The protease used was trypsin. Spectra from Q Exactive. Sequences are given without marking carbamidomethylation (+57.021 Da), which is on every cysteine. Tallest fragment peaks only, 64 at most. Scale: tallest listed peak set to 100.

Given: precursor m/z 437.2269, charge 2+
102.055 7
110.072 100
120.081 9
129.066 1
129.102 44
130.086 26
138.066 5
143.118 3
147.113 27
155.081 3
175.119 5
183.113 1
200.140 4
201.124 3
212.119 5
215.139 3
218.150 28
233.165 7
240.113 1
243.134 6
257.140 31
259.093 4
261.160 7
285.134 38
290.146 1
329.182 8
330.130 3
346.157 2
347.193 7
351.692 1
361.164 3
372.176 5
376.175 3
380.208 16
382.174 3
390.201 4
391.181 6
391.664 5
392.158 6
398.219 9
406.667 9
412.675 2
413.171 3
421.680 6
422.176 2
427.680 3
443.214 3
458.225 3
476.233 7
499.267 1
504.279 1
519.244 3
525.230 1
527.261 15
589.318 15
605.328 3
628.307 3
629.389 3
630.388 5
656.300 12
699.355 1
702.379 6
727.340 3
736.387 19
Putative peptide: HFLEEAK - 70%
Ion assignments:
| m/z | ion |
|---|---|
| 147.11 | y1 |
| 218.15 | y2 |
| 347.19 | y3 |
| 476.23 | y4 |
| 589.32 | y5 |
| 736.39 | y6 |
| 285.13 | b2 |
| 398.22 | b3 |
| 527.26 | b4 |
| 656.30 | b5 |
| 727.34 | b6 |
| 129.10 | y1-H2O |
| 130.09 | y1-NH3 |
| 200.14 | y2-H2O |
| 201.12 | y2-NH3 |
| 329.18 | y3-H2O |
| 458.23 | y4-H2O |
| 380.21 | b3-H2O |
| 257.14 | a2 |
| 499.27 | a4 |
| 628.31 | a5 |
| 215.14 | internal LE-CO |
| 233.17 | internal FL-CO |
| 243.13 | internal LE |
| 259.09 | internal EE |
| 261.16 | internal FL |
| 330.13 | internal EEA |
| 372.18 | internal LEE |
| 390.20 | internal FLE |
| 443.21 | internal LEEA |
| 519.24 | internal FLEE |
| 102.06 | imm(E) |
| 110.07 | imm(H) |
| 120.08 | imm(F) |